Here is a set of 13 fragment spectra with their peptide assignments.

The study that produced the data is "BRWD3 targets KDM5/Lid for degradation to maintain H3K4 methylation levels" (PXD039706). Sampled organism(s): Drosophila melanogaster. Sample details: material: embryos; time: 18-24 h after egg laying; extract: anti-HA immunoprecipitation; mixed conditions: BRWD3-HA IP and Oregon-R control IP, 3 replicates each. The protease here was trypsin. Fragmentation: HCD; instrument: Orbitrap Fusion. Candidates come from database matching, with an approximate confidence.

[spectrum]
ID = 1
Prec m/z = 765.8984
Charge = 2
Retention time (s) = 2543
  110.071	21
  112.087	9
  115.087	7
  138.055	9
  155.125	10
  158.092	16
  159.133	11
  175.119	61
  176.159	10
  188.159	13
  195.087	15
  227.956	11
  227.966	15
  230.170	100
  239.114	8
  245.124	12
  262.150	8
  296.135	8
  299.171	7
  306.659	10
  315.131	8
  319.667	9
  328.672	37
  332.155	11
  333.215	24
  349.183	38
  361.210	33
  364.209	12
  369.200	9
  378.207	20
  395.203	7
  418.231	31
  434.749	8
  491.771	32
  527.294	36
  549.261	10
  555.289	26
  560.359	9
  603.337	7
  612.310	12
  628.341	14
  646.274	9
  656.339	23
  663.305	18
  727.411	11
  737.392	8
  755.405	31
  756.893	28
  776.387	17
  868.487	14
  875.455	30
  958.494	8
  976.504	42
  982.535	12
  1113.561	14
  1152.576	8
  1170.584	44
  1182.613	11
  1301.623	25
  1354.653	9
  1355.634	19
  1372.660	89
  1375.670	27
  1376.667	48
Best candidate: (tmt)-MGHTVLNAESSR, high, 99%
Bond coverage: 11 of 11
Source protein: Kinesin-like protein (pav, Q8SXT9)
Peaks accounted for: 230.170 tag ion; 175.119 y1; 1170.584 y11; 976.504 y9; 349.183 y3; 527.294 b8^2+; 361.210 b1; 491.771 b7^2+; 418.231 b2; 755.405 b5; 875.455 y8; 756.893 precursor-H2O^2+; 555.289 b3; 333.215 a1; 656.339 b4; 110.071 imm H; 663.305 y6; 776.387 y7; 158.092 y1-NH3; 195.087 int. GH; 1113.561 y10; 868.487 b6; 628.341 a4; 245.124 y2-NH3; 982.535 b7; 332.155 y6^2+; 727.411 a5; 1182.613 b9; 549.261 y5; 646.274 y6-NH3; 112.087 imm R-NH3; 958.494 y9-H2O; 239.114 int. HT; 315.131 int. NAE; 434.749 b6^2+; 1152.576 y11-H2O; 296.135 int. GHT; 262.150 y2; 737.392 b5-H2O; 299.171 int. LNA; 395.203 int. GHTV

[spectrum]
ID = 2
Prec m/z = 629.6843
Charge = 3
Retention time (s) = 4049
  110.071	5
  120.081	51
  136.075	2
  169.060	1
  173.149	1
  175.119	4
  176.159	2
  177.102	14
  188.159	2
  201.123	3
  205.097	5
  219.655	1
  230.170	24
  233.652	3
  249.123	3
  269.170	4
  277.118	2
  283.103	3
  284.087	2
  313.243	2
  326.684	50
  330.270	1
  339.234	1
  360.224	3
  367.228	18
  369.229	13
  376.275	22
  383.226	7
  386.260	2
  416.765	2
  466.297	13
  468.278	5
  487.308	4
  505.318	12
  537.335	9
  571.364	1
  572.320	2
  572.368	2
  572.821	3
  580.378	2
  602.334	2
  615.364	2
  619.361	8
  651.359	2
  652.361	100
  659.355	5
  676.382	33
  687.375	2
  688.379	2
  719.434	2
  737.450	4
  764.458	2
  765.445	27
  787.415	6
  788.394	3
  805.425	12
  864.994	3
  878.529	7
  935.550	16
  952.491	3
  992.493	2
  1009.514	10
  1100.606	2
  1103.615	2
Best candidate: (tmt)-HVADILGFEGNEK(tmt), high, 99%
Bond coverage: 12 of 12
Source protein: Eukaryotic translation initiation factor 2 subunit 1 (eIF2alpha, P41374)
Peaks accounted for: 652.361 b4; 120.081 imm F; 326.684 b4^2+; 676.382 y4; 765.445 b5; 230.170 tag ion; 376.275 y1; 367.228 b1; 935.550 b7; 177.102 int. GF-CO; 466.297 b2; 505.318 y2; 805.425 y5; 1009.514 y7; 537.335 b3; 619.361 y3; 383.226 b5^2+; 878.529 b6; 787.415 y5-H2O; 659.355 y4-NH3; 468.278 b7^2+; 205.097 int. GF; 110.071 imm H; 737.450 a5; 269.170 b3^2+; 487.308 y2-H2O; 249.123 int. FE-CO; 233.652 b2^2+; 952.491 y6; 788.394 y5-NH3; 992.493 y7-NH3; 277.118 int. FE; 602.334 y3-NH3; 339.234 a1

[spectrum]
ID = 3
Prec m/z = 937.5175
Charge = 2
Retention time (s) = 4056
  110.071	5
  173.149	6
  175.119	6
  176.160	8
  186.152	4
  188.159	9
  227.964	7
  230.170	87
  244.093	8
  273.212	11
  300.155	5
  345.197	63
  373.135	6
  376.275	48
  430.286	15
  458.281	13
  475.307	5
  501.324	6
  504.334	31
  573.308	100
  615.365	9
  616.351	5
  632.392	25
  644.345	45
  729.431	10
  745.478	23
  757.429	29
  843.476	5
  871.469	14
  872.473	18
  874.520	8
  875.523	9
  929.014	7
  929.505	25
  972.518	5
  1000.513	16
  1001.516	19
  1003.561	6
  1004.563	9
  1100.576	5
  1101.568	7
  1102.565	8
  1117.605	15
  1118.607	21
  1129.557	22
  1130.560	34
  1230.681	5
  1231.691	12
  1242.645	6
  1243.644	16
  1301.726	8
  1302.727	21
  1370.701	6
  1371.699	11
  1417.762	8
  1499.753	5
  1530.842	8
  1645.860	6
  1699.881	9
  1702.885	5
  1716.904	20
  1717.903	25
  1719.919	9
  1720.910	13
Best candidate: (tmt)-DIDALNEELQQK(tmt), high, 99%
Bond coverage: 11 of 11
Source protein: Kinesin heavy chain (Khc, P17210)
Peaks accounted for: 573.308 b3; 230.170 tag ion; 345.197 b1; 376.275 y1; 644.345 b4; 504.334 y2; 757.429 b5; 632.392 y3; 745.478 y4; 1129.557 b8; 1001.516 b7 isotope; 1000.513 b7; 430.286 a2; 1117.605 y7; 871.469 b6; 458.281 b2; 729.431 a5; 875.523 y5 isotope; 615.365 y3-NH3; 874.520 y5; 1301.726 y9; 1102.565 a8 isotope; 244.093 int. NE; 1101.568 a8; 1242.645 b9; 1003.561 y6; 373.135 int. NEE; 1370.701 b10; 972.518 a7; 843.476 a6; 1230.681 y8; 616.351 a4; 300.155 int. IDA; 1100.576 y7-NH3

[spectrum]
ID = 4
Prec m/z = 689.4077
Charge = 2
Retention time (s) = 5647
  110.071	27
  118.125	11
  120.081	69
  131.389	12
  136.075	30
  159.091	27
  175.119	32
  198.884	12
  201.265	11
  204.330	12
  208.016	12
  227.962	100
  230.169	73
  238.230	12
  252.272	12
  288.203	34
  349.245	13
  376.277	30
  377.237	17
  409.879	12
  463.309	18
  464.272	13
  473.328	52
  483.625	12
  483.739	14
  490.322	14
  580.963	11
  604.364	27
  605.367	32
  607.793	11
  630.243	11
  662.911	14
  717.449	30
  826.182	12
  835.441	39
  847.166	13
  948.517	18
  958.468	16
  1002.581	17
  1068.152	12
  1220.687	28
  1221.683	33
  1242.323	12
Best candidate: (tmt)-FINLFPEIR, high, 98%
Bond coverage: 6 of 8
Peaks accounted for: 230.169 tag ion; 120.081 imm F; 288.203 y2; 175.119 y1; 717.449 b4; 604.364 b3; 377.237 b1; 490.322 b2; 349.245 a1

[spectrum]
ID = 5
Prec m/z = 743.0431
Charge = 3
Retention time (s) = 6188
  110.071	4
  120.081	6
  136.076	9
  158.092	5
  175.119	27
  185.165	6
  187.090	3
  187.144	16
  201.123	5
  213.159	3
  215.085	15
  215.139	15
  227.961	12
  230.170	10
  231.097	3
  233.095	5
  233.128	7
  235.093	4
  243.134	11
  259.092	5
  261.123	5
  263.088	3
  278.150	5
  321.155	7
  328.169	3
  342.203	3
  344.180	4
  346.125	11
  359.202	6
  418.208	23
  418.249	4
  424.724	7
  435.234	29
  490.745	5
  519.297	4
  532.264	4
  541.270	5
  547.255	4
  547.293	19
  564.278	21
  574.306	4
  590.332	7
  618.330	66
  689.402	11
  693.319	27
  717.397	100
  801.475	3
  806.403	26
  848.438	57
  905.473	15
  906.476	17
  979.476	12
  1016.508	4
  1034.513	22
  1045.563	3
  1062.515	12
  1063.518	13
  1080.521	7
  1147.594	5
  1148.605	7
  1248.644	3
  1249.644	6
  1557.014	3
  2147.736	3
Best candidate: (tmt)-STEAVMMTLEVLEEPYR, high, 99%
Bond coverage: 14 of 16
Source protein: 26S proteasome non-ATPase regulatory subunit 2 (Rpn1, Q9VW54)
Peaks accounted for: 717.397 b5; 618.330 b4; 848.438 b6; 435.234 y3; 175.119 y1; 693.319 y5; 806.403 y6; 418.208 y3-NH3; 1034.513 y8; 564.278 y4; 547.293 b3; 906.476 y7 isotope; 187.144 int. TL-CO; 905.473 y7; 215.139 int. TL; 215.085 int. MT-H2O; 1063.518 b8-H2O isotope; 1062.515 b8-H2O; 979.476 b7; 243.134 int. LE; 689.402 a5; 230.170 tag ion; 136.076 imm Y; 233.128 int. PY-CO; 321.155 y2-NH3; 1148.605 y9 isotope; 590.332 a4; 1080.521 b8; 185.165 int. VL-CO; 233.095 int. MT; 1147.594 y9; 259.092 int. EE; 261.123 int. PY; 158.092 y1-NH3; 235.093 int. MM-CO; 344.180 int. TLE; 519.297 a3; 418.249 b2; 547.255 y4-NH3; 1016.508 y8-H2O; 574.306 y9^2+; 263.088 int. MM; 342.203 int. LEV; 231.097 int. TE; 1248.644 y10; 213.159 int. VL

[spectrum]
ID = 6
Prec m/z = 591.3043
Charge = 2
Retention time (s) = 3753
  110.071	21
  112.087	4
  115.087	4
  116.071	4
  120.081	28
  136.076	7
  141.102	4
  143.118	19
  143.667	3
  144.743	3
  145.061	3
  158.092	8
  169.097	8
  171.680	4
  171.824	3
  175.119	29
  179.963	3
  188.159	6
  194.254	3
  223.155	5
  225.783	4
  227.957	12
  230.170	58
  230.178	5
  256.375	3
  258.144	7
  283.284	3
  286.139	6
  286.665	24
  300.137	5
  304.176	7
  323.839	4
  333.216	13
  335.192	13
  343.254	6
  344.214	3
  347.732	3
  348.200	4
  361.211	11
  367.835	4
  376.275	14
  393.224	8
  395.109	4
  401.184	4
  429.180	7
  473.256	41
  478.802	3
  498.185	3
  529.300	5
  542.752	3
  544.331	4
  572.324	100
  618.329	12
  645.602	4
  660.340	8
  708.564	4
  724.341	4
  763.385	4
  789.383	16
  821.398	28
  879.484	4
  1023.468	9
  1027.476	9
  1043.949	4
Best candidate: (tmt)-MPAMEFAR, high, 99%
Bond coverage: 6 of 7
Source protein: Proliferating cell nuclear antigen (PCNA, P17917)
Peaks accounted for: 230.170 tag ion; 175.119 y1; 821.398 y7; 120.081 imm F; 789.383 b5; 333.216 a1; 361.211 b1; 393.224 y3; 660.340 b4; 158.092 y1-NH3; 429.180 int. PAME; 529.300 b3; 300.137 int. PAM; 724.341 y6; 112.087 imm R-NH3

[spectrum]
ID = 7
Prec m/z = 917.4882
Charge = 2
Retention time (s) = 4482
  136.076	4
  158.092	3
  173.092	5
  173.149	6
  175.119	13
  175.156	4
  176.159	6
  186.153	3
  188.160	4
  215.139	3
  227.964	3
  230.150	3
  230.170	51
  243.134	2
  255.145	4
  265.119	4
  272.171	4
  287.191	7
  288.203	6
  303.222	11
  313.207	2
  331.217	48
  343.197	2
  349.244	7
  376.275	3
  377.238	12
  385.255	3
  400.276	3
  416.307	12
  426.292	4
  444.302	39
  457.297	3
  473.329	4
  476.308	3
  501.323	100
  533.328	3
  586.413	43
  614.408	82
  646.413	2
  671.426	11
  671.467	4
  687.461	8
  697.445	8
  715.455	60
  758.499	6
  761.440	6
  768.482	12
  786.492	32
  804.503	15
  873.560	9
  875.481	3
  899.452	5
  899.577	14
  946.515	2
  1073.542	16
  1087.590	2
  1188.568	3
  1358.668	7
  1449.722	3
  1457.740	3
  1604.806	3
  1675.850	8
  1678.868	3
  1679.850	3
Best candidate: (tmt)-FVGIDGGATC(cam)LEIPR, fairly high, 90%
Bond coverage: 10 of 14
Source protein: Titin (sls, Q9I7U4)
Peaks accounted for: 230.170 tag ion; 1073.542 y10; 175.119 y1; 377.238 b1; 349.244 a1; 1358.668 y13; 761.440 b5; 255.145 y2-NH3; 272.171 y2; 1188.568 y11; 533.328 b3; 875.481 b7; 1457.740 y14; 385.255 y3; 1449.722 b12; 476.308 b2; 158.092 y1-NH3; 646.413 b4; 946.515 b8

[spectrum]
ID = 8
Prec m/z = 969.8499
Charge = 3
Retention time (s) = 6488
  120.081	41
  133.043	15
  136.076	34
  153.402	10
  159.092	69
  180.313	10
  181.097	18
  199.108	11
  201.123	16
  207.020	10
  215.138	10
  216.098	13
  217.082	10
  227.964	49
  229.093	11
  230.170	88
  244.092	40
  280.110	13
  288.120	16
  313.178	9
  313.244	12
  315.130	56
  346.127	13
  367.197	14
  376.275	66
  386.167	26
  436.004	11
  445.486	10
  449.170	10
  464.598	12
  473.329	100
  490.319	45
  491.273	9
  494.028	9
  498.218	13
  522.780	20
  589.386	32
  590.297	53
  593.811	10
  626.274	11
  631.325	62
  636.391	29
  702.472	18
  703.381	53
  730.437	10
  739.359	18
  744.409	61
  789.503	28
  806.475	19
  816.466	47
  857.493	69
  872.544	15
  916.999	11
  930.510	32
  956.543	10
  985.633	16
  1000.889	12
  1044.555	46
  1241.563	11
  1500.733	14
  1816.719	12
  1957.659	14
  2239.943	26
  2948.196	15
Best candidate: (tmt)-SASDILNNWATDVNQLM(ox)SLVNK(tmt), fairly high, 90%
Bond coverage: 10 of 21
Source protein: GH11341p (Rpn5, Q9V3Z4)
Peaks accounted for: 230.170 tag ion; 159.092 imm W; 376.275 y1; 744.409 y11-H2O^2+; 703.381 b5; 590.297 b4; 816.466 b6; 1044.555 b8; 490.319 y2; 589.386 y3; 930.510 b7; 789.503 y5; 702.472 y4; 288.120 int. ATD; 872.544 y6-CH4SO

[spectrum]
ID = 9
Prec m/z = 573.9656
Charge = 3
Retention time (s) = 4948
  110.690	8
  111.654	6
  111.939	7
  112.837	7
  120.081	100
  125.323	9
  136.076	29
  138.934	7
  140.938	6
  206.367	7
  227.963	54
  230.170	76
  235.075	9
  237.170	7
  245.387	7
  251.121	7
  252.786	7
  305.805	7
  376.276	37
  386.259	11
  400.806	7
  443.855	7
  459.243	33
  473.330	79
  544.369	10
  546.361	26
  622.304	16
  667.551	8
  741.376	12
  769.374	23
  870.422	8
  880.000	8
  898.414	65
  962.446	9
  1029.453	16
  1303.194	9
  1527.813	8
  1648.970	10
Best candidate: (tmt)-NDYFEMFAPK(tmt), high, 99%
Bond coverage: 8 of 9
Peaks accounted for: 120.081 imm F; 473.330 y2; 230.170 tag ion; 898.414 b5; 376.276 y1; 459.243 b2; 136.076 imm Y; 769.374 b4; 622.304 b3; 1029.453 b6; 741.376 a4; 544.369 y3; 870.422 a5; 237.170 y2^2+

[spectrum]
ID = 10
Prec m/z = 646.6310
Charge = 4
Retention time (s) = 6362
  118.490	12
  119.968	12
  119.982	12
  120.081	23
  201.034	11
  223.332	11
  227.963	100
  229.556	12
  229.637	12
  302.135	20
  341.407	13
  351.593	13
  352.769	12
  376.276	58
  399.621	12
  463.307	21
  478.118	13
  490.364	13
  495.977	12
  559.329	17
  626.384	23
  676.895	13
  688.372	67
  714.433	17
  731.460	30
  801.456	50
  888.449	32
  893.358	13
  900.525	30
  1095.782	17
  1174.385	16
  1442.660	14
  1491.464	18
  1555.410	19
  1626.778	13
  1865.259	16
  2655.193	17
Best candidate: (tmt)-DLTEIVAETLQPLTVNQIK(tmt), fairly high, 90%
Bond coverage: 6 of 18
Source protein: serine--tRNA ligase (SerRS, Q9VQL1)
Peaks accounted for: 688.372 b4; 376.276 y1; 801.456 b5; 731.460 y4; 900.525 b6; 626.384 y9-H2O^2+; 302.135 int. AET; 559.329 b3; 714.433 y4-NH3

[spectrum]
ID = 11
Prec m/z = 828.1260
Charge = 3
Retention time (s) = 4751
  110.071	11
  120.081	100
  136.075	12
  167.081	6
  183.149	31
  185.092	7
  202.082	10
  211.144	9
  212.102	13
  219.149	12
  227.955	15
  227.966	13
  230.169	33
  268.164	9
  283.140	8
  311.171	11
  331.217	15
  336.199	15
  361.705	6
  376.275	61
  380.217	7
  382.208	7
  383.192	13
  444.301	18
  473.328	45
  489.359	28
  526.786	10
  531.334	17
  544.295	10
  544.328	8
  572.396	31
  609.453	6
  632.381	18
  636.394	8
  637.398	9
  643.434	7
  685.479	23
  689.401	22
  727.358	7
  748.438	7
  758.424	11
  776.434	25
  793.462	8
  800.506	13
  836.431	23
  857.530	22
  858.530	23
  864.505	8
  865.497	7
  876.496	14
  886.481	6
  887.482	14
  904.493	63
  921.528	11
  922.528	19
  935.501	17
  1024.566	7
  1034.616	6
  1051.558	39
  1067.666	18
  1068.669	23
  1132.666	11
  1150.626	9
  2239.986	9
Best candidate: (tmt)-TISTGSQFVNSPIGDLM(ox)IK(tmt), high, 99%
Bond coverage: 15 of 18
Source protein: RE54320p (Dmel\CG14110, Q8SXH1)
Peaks accounted for: 120.081 imm F; 904.493 b7; 376.275 y1; 1051.558 b8; 230.169 tag ion; 183.149 int. PI-CO; 572.396 y3-CH4SO; 489.359 y2; 776.434 b6; 685.479 y4-CH4SO; 1068.669 y8-CH4SO isotope; 858.530 y6-CH4SO isotope; 857.530 y6-CH4SO; 689.401 b5; 444.301 b2; 1067.666 y8-CH4SO; 632.381 b4; 531.334 b3; 331.217 b1; 876.496 a7; 800.506 y5-CH4SO; 383.192 int. PIGD; 921.528 y6; 758.424 b6-H2O; 202.082 int. NS; 1150.626 b9; 268.164 int. PIG; 211.144 int. PI; 864.505 y5; 636.394 y3; 748.438 a6; 185.092 int. SP; 886.481 b7-H2O; 1034.616 y7; 167.081 int. SP-H2O

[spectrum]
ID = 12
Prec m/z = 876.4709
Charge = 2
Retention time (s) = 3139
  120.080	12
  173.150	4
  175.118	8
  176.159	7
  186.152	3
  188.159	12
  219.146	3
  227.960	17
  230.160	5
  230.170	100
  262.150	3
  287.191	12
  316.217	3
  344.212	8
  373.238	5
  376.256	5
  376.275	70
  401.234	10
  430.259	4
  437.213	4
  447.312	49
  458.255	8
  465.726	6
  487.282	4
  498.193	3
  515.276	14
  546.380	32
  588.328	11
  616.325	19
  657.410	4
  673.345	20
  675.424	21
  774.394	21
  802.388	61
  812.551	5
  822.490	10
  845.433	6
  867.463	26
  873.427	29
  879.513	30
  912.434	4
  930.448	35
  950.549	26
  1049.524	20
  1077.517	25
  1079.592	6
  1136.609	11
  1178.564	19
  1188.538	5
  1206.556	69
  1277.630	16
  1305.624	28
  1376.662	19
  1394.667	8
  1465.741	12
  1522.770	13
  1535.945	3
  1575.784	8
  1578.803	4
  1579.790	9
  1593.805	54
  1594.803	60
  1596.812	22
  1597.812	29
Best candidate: (tmt)-GGGGGTGEAGFEVAK(tmt), high, 99%
Bond coverage: 14 of 14
Source protein: Guanylate binding protein 128up (128up, P32234)
Peaks accounted for: 230.170 tag ion; 376.275 y1; 1206.556 b12; 802.388 b8; 447.312 y2; 930.448 b10; 546.380 y3; 879.513 y6; 873.427 b9; 1305.624 b13; 950.549 y7; 867.463 precursor-H2O^2+; 1077.517 b11; 774.394 a8; 675.424 y4; 673.345 b7; 1049.524 a11; 616.325 b6; 1376.662 b14; 1178.564 a12; 1277.630 a13; 515.276 b5; 1465.741 y14; 287.191 b1; 120.080 imm F; 588.328 a6; 1136.609 y9; 401.234 b3; 822.490 y5; 458.255 b4; 344.212 b2; 845.433 a9; 1079.592 y8; 373.238 a3; 1188.538 b12-H2O; 430.259 a4; 912.434 b10-H2O; 657.410 y4-H2O; 487.282 a5; 316.217 a2

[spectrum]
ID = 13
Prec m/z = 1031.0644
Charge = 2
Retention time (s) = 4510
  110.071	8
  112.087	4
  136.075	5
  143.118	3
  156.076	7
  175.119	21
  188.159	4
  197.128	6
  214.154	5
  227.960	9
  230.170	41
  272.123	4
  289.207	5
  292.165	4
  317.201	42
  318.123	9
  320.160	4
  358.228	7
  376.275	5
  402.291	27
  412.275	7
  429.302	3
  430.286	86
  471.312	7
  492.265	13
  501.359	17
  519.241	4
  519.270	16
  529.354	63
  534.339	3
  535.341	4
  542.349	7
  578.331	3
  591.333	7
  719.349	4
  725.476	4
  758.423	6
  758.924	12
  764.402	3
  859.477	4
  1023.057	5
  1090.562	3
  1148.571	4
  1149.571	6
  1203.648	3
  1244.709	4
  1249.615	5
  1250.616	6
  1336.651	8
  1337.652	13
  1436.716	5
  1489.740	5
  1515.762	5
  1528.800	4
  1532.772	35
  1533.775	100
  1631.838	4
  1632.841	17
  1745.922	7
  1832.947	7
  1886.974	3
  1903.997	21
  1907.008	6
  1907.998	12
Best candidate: (tmt)-SIVPVSTTSAAVAEAIC(cam)R, high, 99%
Bond coverage: 9 of 17
Source protein: non-specific serine/threonine protein kinase (sti, M9PI41)
Peaks accounted for: 430.286 b2; 529.354 b3; 317.201 b1; 230.170 tag ion; 1532.772 y15; 402.291 a2; 175.119 y1; 501.359 a3; 519.270 y4; 1337.652 y13 isotope; 318.123 y2-NH3; 1336.651 y13; 412.275 b2-H2O; 1250.616 y12 isotope; 197.128 int. VP; 289.207 a1; 1249.615 y12; 1148.571 y11; 725.476 b5; 272.123 int. AEA; 1631.838 y16; 112.087 imm R-NH3; 719.349 y6